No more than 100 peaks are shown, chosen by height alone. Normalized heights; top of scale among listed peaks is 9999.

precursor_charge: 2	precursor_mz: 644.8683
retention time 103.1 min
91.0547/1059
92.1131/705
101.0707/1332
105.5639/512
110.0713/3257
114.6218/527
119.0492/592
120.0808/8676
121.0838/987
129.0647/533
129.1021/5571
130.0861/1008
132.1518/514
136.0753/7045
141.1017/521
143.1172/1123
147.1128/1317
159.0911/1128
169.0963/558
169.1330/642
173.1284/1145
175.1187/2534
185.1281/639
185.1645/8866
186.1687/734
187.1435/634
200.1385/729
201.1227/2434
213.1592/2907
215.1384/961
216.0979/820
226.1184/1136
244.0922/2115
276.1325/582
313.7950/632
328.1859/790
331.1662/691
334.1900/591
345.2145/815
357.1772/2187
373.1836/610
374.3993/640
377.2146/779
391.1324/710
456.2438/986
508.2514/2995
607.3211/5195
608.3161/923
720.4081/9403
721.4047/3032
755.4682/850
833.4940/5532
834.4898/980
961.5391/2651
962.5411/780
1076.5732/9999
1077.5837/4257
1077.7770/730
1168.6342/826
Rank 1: LVDQLLVMTTR (confidence 0.99)
Monoisotopic mass: 1287.7221 Da; Share of listed intensity explained: 57%; Organism: Mytilus edulis; Measured neutral mass: 1287.722 Da; Order not shown by the fragments: L1-V2
Peak annotations: y1 175.1187, y3 377.2146, y4 508.2514, y5 607.3211, y6 720.4081, y7 833.4940, y8 961.5391, y9 1076.5732, b2 213.1592, b3 328.1859, b4 456.2438, a2 185.1645, internal DQ-CO 216.0979, internal DQ 244.0922, internal DQL 357.1772, imm(Q) 101.0707, a2 iso1 186.1687, y6 iso1 721.4047, y7 iso1 834.4898, y8 iso1 962.5411, y9 iso1 1077.5837

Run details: The sample under study is from Mytilus edulis. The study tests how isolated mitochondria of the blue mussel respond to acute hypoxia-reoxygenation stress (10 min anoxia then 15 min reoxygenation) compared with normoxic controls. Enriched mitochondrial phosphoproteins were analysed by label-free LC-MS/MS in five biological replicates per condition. Sample conditions: material: digestive gland mitochondria; extract: phosphoprotein enrichment; treatment: hypoxia-reoxygenation (10 min anoxia, 15 min reoxygenation). Enzyme used for proteolysis: trypsin. The instrument was Q Exactive.